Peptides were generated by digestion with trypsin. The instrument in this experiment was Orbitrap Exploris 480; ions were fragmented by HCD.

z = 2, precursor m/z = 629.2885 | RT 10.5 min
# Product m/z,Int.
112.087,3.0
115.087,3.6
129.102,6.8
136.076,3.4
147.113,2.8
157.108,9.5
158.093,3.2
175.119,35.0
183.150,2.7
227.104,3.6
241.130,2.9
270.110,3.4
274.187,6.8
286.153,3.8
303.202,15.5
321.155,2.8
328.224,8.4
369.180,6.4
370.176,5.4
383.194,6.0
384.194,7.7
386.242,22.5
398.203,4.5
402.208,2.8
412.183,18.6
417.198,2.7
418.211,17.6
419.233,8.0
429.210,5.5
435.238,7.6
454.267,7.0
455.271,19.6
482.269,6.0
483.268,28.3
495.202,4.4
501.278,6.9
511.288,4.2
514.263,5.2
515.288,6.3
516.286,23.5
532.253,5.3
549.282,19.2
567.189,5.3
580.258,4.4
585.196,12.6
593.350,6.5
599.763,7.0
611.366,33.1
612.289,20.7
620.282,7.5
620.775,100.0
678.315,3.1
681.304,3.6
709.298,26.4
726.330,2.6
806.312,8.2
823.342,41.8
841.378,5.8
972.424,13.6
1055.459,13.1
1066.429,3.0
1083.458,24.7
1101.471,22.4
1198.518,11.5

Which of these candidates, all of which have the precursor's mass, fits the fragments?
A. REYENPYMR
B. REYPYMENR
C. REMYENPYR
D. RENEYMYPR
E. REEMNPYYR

Answer: C
Matching the b and y ions to the spectrum gives 5 for A, 6 for B, 13 for C, 7 for D and 5 for E.

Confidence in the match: confident
Peak assignments:
y1 +R	175.119
y3 +PY	435.238
y4 +N	549.282
y5 +E	678.315
y6 +Y	841.378
y7 +M	972.424
y8 +E	1101.471
b2 +RE	286.153
b3 +M	417.198
b4 +Y	580.258
b5 +E	709.298
b6 +N	823.342
b8 +PY	1083.458
y1-H2O	157.108
y1-NH3	158.093
y2-NH3	321.155
y3-NH3	418.211
y4-NH3	532.253
y6-H2O++	412.183
b6-NH3	806.312
b8-NH3	1066.429
a5	681.304
a8	1055.459
precursor-H2O++	620.282
precursor-NH3++	620.775
imm(R-NH3)	112.087
imm(Y)	136.076